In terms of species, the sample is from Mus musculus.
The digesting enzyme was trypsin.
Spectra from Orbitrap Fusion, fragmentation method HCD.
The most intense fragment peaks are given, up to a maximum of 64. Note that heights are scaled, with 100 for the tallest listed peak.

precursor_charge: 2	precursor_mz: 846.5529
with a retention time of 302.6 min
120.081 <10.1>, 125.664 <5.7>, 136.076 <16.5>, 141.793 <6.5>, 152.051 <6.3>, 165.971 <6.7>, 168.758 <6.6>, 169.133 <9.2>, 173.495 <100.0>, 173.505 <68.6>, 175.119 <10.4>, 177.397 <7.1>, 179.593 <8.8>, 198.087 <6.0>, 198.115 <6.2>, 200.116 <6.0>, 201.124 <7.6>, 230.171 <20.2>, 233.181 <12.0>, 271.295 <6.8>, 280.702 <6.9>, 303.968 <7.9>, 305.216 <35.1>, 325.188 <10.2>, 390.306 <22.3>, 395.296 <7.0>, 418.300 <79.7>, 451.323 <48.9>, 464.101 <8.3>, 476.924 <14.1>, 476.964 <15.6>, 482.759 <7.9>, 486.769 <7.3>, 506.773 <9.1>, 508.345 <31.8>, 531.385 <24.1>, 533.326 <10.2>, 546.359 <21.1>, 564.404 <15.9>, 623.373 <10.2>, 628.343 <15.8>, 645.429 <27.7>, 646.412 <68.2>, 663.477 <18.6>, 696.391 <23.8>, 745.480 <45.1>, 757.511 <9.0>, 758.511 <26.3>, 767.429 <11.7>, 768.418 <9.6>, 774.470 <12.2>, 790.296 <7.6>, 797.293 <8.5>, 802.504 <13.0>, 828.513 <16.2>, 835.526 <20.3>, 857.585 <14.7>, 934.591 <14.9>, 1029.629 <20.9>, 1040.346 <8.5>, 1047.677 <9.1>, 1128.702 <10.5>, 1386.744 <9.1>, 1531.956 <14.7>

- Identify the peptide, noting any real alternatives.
  [+304.2071]-LQVLVGDVLK[+304.2071] - 0.99

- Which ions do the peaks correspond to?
  305.216 → whole tag
390.306 → a1
418.300 → b1
451.323 → y1
546.359 → b2
564.404 → y2
645.429 → b3
663.477 → y3
758.511 → b4
835.526 → y5
857.585 → b5
934.591 → y6
1029.629 → b7
1047.677 → y7
1128.702 → b8

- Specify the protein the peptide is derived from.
  Dimethyladenosine transferase (Dimt1, Q9D0D4), residues 107 to 116.